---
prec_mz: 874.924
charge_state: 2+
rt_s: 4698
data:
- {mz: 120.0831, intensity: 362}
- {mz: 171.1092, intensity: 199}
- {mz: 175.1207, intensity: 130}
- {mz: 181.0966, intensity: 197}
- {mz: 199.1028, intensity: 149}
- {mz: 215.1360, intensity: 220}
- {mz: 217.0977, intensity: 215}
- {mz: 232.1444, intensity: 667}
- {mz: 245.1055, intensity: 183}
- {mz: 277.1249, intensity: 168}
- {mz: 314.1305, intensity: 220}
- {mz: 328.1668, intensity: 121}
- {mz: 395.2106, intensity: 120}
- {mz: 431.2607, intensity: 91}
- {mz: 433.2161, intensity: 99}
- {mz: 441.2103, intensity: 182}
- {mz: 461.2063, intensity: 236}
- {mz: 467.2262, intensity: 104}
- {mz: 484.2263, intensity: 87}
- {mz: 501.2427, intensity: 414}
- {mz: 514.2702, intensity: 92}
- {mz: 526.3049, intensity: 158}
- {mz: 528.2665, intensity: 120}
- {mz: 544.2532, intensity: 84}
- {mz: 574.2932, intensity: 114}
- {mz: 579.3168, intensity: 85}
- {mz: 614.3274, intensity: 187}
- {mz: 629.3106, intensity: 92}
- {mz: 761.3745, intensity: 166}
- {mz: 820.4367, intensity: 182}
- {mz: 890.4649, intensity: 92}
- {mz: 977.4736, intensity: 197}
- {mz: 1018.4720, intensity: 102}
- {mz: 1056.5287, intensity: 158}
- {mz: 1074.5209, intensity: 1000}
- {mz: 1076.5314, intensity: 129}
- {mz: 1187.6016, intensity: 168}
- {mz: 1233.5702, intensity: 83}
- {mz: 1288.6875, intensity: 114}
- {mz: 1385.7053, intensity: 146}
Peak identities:
120.0831 imm F
175.1207 y_1
232.1444 y_2
461.2063 b_4
501.2427 y_5
574.2932 internal PSEFI
614.3274 y_6
977.4736 y_9
1056.5287 y_10-H2O
1074.5209 y_10
1187.6016 y_11
1385.7053 y_13
Best hit: TDFPTLPSEFIPGDGR (confidence 99%)
Modified residues: none | Molecular formula: C79H117N19O26 | Backbone bonds with an ion: 9 of 15 | Protein's organism: Corynebacterium glutamicum | Order taken from the database: T1-F3, S8-F10, P12-D14

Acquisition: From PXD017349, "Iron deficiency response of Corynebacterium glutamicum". This sample is of Corynebacterium glutamicum ATCC 13032 origin. Sample details: strain: ATCC 13032; genotype: wild type; material: cells; medium: glucose minimal medium; time: late exponential phase; treatment: regular iron; dose: 36 µM iron. Protein cleavage by trypsin. What were the spectra measured on? TripleTOF 6600.